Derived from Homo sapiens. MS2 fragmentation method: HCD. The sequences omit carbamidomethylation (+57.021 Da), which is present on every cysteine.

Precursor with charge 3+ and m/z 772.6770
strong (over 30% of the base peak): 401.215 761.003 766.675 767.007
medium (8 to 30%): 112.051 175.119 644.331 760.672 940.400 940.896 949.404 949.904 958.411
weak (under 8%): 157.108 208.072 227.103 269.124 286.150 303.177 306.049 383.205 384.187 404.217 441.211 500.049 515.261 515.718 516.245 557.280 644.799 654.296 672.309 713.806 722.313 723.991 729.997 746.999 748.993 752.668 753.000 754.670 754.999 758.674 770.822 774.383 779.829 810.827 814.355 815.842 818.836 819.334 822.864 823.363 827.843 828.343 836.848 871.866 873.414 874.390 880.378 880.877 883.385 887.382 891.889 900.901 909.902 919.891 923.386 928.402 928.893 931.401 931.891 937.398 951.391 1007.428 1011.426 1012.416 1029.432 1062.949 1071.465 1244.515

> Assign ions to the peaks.
y1 +R at 175.119; y3 +PE at 401.215; y4 +D at 516.245; y5 +K at 644.331; y7 +ND at 873.414; y13(2+) at 822.864; y14(2+) +D at 880.378; b2 +ER at 286.150; b4 +DR at 557.280; b5 +D at 672.309; b8 +NQD at 1029.432; b11(2+) +REE at 722.313; b13(2+) +ND at 836.848; b14(2+) +K at 900.901; b15(2+) +D at 958.411; b17(2+) +PE at 1071.465; y1-H2O at 157.108; y3-H2O at 383.205; y3-NH3 at 384.187; y13-NH3(2+) at 814.355; y14-NH3(2+) at 871.866; y16-NH3(2+) at 1007.428; b2-NH3 at 269.124; b5-H2O at 654.296; b8-H2O at 1011.426; b8-NH3 at 1012.416; b11-NH3(2+) at 713.806; b12-NH3(2+) at 770.822; b13-H2O(2+) at 827.843; b13-NH3(2+) at 828.343; b14-H2O(2+) at 891.889; b15-H2O(2+) at 949.404; b15-NH3(2+) at 949.904; b17-NH3(2+) at 1062.949; precursor-H2O(3+) at 766.675; precursor-NH3(3+) at 767.007; int. PE at 227.103; y13(2+)+i at 823.363; y14(2+)+i at 880.877

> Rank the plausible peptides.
{"ERDRDNQDREENDKDPER": "high"}

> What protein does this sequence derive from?
Eukaryotic translation initiation factor 3 subunit A (EIF3A, Q14152), residues 1208 to 1225.

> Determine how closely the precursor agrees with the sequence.
The calculated m/z comes out at 772.6780, for an error of -1.3 ppm.